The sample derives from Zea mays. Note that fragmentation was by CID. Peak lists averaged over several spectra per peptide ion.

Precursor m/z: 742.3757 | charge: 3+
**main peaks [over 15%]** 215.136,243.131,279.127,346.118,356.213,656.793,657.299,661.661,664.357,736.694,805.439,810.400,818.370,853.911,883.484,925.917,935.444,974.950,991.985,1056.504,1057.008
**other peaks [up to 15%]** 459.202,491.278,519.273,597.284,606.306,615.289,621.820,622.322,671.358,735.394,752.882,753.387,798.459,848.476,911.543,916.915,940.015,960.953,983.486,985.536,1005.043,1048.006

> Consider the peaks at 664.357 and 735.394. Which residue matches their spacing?
The gap is 71.037, which matches alanine (A), residue mass 71.037.

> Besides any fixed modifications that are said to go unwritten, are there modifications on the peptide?
Negative.

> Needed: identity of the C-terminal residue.
K = lysine.

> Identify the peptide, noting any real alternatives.
LEIYSDYVQEHLAPSGYLK [99%]

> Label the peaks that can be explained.
m/z 935.44: y16++
m/z 991.99: y17++
m/z 853.91: y15++
m/z 664.36: y6
m/z 243.13: b2
m/z 356.21: b3
m/z 1057.01: y18++ isotope
m/z 810.40: y14++
m/z 215.14: a2
m/z 1056.50: y18++
m/z 736.69: precursor-NH3+++
m/z 661.66: y17+++
m/z 735.39: y7
m/z 753.39: y13++ isotope
m/z 491.28: a4
m/z 848.48: y8
m/z 752.88: y13++
m/z 622.32: y11++ isotope
m/z 519.27: b4
m/z 606.31: b5
m/z 621.82: y11++
m/z 671.36: y12++
m/z 985.54: y9